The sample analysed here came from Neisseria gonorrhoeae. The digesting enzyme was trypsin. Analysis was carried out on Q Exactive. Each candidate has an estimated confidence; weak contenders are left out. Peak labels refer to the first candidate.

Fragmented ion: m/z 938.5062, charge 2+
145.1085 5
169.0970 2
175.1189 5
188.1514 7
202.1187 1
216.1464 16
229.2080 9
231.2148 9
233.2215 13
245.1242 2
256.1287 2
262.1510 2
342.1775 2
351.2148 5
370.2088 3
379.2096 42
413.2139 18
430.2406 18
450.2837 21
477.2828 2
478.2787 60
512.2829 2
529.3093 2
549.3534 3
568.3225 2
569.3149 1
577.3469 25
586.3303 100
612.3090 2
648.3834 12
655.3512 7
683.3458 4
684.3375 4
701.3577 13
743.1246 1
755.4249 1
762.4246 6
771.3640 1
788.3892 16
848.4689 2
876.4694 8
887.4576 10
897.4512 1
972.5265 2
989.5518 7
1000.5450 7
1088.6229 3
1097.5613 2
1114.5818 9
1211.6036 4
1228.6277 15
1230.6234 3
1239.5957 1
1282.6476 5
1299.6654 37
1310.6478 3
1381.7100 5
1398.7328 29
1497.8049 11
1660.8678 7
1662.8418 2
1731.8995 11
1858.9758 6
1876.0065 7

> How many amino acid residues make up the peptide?
17 residues.

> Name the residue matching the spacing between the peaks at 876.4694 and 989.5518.
Observed 113.0824, residue mass 113.0841, matched to leucine or isoleucine (L/I).

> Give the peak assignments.
175.1189 y1+, 262.1510 y2+, 430.2406 y4+, 529.3093 y5+, 586.3303 y6+, 701.3577 y7+, 788.3892 y8+, 887.4576 y9+, 1000.5450 y10+, 1114.5818 y11+, 1228.6277 y12+, 1299.6654 y13+, 1398.7328 y14+, 1497.8049 y15+, 1660.8678 y16+, 216.1464 b1+, 379.2096 b2+, 478.2787 b3+, 577.3469 b4+, 648.3834 b5+, 762.4246 b6+, 876.4694 b7+, 989.5518 b8+, 1088.6229 b9+, 245.1242 y2-NH3+, 413.2139 y4-NH3+, 512.2829 y5-NH3+, 568.3225 y6-H2O+, 683.3458 y7-H2O+, 684.3375 y7-NH3+, 771.3640 y8-NH3+, 1097.5613 y11-NH3+, 1211.6036 y12-NH3+, 1282.6476 y13-NH3+, 1381.7100 y14-NH3+, 972.5265 b8-NH3+, 188.1514 a1+, 351.2148 a2+, 450.2837 a3+, 549.3534 a4+, 848.4689 a7+, 1876.0065 precursor+, 169.0970 internal-PA, 256.1287 internal-PAS, 342.1775 internal-NNL, 145.1085 intact tag

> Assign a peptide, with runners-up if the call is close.
- (itraq4)-AYVVANNLVSN(deam)GVPASR | near certain, 99%